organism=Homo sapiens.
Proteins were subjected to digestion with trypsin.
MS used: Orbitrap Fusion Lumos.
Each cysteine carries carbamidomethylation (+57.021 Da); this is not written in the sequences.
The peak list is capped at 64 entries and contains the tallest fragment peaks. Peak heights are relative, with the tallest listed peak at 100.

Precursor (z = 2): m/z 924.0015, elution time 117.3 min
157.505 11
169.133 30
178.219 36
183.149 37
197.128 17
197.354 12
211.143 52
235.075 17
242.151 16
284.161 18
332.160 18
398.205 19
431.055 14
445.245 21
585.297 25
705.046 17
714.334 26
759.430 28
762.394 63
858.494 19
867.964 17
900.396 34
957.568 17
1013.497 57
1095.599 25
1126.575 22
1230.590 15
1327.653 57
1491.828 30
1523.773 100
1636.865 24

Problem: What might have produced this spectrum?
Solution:
#1 IPLPVSNILWEHCIR - 99%

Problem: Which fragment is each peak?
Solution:
169.133,internal PV-CO
183.149,a2+
197.128,internal PV
211.143,b2+
284.161,internal PVS
398.205,internal PVSN
585.297,y4+
714.334,y5+
762.394,y12++
1013.497,y7+
1126.575,y8+
1327.653,y10+
1523.773,y12+
1636.865,y13+